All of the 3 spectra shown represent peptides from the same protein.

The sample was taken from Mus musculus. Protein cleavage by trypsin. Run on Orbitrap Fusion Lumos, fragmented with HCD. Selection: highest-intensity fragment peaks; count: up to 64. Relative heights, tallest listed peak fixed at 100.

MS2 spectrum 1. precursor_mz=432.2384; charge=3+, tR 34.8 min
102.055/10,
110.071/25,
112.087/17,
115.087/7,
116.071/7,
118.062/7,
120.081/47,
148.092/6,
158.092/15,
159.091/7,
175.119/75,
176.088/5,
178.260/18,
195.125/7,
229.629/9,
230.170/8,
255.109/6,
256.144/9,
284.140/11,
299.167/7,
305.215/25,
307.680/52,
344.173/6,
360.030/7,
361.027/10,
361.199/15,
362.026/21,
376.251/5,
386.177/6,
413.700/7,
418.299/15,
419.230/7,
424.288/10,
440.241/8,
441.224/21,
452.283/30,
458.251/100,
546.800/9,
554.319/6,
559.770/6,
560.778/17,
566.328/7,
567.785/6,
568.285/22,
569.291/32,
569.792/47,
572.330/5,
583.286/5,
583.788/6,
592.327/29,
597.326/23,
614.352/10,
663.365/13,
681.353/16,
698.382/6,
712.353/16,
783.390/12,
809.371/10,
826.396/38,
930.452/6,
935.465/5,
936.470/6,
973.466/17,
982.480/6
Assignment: [TMTpro]-FNDRPWR
Posterior probability: 99%
Could also be: none in contention
Ion assignments:
| m/z | ion |
|---|---|
| 458.251 | y(3) |
| 175.119 | y(1) |
| 307.680 | y(4)^2+ |
| 120.081 | imm. F |
| 826.396 | y(6)-NH3 |
| 452.283 | b(1) |
| 305.215 | tag ion |
| 597.326 | y(4)-NH3 |
| 441.224 | y(3)-NH3 |
| 112.087 | imm. R-NH3 |
| 681.353 | b(3) |
| 712.353 | y(5)-NH3 |
| 361.199 | y(2) |
| 158.092 | y(1)-NH3 |
| 284.140 | int. PW |
| 424.288 | a(1) |
| 614.352 | y(4) |
| 229.629 | y(3)^2+ |
| 256.144 | int. PW-CO |
| 440.241 | y(3)-H2O |
| 566.328 | b(2) |
| 413.700 | y(6)-NH3^2+ |
| 159.091 | imm. W |
| 419.230 | b(4)^2+ |
| 299.167 | y(4)-NH3^2+ |
| 386.177 | int. NDR |
| 344.173 | y(2)-NH3 |

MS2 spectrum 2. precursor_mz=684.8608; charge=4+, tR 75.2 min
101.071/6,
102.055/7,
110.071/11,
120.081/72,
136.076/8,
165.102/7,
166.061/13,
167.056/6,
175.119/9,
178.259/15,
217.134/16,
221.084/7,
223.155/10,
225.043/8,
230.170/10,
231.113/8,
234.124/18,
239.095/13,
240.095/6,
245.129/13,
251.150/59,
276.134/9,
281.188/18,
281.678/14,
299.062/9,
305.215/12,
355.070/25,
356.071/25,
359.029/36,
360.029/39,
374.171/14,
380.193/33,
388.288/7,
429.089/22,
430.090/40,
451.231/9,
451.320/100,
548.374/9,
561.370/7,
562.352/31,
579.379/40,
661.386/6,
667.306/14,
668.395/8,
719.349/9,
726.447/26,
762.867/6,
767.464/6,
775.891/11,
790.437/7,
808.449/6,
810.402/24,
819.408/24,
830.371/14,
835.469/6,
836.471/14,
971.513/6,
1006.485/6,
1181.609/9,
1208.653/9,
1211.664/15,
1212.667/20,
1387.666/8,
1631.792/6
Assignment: LHEATDYPWRPALSPFEFQK[TMTpro]
Posterior probability: 99%
Could also be: none in contention
Ion assignments:
| m/z | ion |
|---|---|
| 451.320 | y(1) |
| 120.081 | imm. F |
| 251.150 | b(2) |
| 579.379 | y(2) |
| 380.193 | b(3) |
| 562.352 | y(2)-NH3 |
| 726.447 | y(3) |
| 819.408 | b(14)^2+ |
| 810.402 | b(14)-H2O^2+ |
| 217.134 | int. PF-CO |
| 830.371 | b(7) |
| 374.171 | int. PFE |
| 667.306 | b(6) |
| 281.678 | y(2)-NH3^2+ |
| 245.129 | int. PF |
| 305.215 | tag ion |
| 775.891 | b(13)^2+ |
| 110.071 | imm. H |
| 223.155 | a(2) |
| 451.231 | b(4) |
| 719.349 | b(12)^2+ |
| 276.134 | int. FQ |
| 136.076 | imm. Y |
| 102.055 | imm. E |
| 561.370 | y(2)-H2O |
| 101.071 | imm. Q |

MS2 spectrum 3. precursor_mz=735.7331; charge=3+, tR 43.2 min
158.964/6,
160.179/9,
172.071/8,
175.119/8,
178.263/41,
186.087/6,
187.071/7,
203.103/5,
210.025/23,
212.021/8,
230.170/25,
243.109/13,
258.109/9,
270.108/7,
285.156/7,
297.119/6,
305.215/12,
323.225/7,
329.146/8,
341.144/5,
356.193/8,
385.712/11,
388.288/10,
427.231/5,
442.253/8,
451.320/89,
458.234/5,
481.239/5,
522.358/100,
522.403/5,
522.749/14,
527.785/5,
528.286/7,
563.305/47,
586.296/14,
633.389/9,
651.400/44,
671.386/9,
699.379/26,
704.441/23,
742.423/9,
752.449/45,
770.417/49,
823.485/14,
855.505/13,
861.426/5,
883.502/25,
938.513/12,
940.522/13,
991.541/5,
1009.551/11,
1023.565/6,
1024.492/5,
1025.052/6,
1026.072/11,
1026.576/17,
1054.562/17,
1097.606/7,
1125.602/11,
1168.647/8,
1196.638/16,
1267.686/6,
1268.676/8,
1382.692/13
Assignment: TREAQLALGNAAADATEAK[TMTpro]
Posterior probability: 99%
Could also be: none in contention
Ion assignments:
| m/z | ion |
|---|---|
| 522.358 | y(2) |
| 451.320 | y(1) |
| 770.417 | b(7) |
| 563.305 | b(11)^2+ |
| 752.449 | y(4) |
| 651.400 | y(3) |
| 699.379 | b(6) |
| 883.502 | b(8) |
| 1026.576 | a(10) |
| 1054.562 | b(10) |
| 1196.638 | b(12) |
| 586.296 | b(5) |
| 823.485 | y(5) |
| 855.505 | a(8) |
| 243.109 | int. GNA |
| 1382.692 | b(14) |
| 940.522 | b(9) |
| 305.215 | tag ion |
| 938.513 | y(6) |
| 1009.551 | y(7) |
| 1125.602 | b(11) |
| 385.712 | b(7)^2+ |
| 258.109 | int. AAD |
| 633.389 | y(3)-H2O |
| 671.386 | a(6) |
| 742.423 | a(7) |
| 329.146 | int. EAQ |
| 1168.647 | a(12) |
| 356.193 | int. ALGN |
| 172.071 | int. GN |
| 442.253 | b(8)^2+ |
| 1097.606 | a(11) |
| 285.156 | int. LGN |
| 528.286 | b(10)^2+ M+1 |
| 187.071 | int. AD |
| 1267.686 | b(13) |
| 186.087 | int. NA |
| 527.785 | b(10)^2+ |
| 991.541 | y(7)-H2O |
| 458.234 | b(4) |

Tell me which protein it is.
Laminin subunit gamma-1 (Lamc1, P02468).